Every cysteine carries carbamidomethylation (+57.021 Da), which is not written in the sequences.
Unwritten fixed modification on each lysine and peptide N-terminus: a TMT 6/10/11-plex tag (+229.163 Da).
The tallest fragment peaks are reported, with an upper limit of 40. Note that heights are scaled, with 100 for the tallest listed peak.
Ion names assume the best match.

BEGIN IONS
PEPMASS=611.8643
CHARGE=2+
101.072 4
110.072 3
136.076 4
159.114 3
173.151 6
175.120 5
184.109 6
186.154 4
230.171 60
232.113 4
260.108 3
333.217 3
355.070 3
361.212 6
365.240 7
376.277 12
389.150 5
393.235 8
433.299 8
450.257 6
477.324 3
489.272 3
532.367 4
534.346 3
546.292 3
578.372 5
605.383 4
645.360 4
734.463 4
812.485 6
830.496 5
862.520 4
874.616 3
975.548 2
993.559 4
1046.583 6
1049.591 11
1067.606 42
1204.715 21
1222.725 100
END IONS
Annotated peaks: y1 +K 376.277, y2 +T 477.324, y3 +T 578.372, y5 +GV 734.463, y6 +Q 862.520, b1 +M 361.212, b2 +Q 489.272, b3 +G 546.292, b4 +V 645.360, a1 333.217, parent 1222.725, immonium Q 101.072, tag ion 230.171
Possible peptides: {"MQGVTTK": "85%"}
Mods: only the fixed ones | Formula: C47[13C]8H97N11[15N]2O15S | Monoisotopic mass: 1221.7157 Da | Precursor mass error: -1.3 ppm | Protein's organism: Cupriavidus necator | Observed mass: 1221.714 Da | Termini: one end was not made by the enzyme | Residues whose order the peaks leave open: none

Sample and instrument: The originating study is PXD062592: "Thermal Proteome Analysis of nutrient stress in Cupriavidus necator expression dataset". The sample was taken from Cupriavidus necator H16. Conditions of this sample: strain: H16; material: cells. Proteins were subjected to digestion with trypsin. What were the spectra measured on? Q Exactive. Processing: isotope clusters collapsed and converted to charge 1; other peaks left as measured.